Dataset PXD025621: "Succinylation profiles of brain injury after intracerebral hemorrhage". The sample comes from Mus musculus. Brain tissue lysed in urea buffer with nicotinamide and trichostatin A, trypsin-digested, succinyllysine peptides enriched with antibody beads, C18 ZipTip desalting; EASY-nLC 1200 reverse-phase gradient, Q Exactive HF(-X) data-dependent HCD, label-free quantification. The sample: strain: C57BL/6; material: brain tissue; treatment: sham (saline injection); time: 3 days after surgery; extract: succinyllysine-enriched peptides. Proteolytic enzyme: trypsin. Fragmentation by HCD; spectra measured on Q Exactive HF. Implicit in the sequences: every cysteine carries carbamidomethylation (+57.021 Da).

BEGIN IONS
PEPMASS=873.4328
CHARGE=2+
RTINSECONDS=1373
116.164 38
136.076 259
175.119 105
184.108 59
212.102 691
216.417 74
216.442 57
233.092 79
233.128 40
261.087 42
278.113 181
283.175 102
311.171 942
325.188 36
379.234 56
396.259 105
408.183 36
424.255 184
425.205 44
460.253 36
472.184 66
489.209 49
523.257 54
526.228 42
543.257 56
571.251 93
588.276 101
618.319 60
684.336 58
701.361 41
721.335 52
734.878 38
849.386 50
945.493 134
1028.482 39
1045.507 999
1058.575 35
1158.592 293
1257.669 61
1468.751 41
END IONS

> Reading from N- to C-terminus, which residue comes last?
Arginine, i.e. R.

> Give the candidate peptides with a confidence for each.
YNPNVLPVQCTGK[Succinyl]R, probability 0.99

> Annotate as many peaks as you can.
y1+ 175.12, y3+ 460.25, y5+ 721.34, y6+ 849.39, y8+ 1045.51, y8++ 523.26, y9+ 1158.59, y10+ 1257.67, y12+ 1468.75, y12++ 734.88, b2+ 278.11, b4+ 489.21, b5+ 588.28, b6+ 701.36, y8-NH3+ 1028.48, b2-NH3+ 261.09, b4-NH3+ 472.18, b5-NH3+ 571.25, b6-NH3+ 684.34, int NP-CO 184.11, int NP 212.10, int PNV 311.17, int PVQ 325.19, int PNVL 424.26, Imm-Y 136.08

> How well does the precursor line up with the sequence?
By calculation the m/z is 873.4356, which means an error of -3.2 ppm.

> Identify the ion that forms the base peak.
m/z 1045.507 is y8+: the last 8 residues (PVQCTGKR), charge 1+.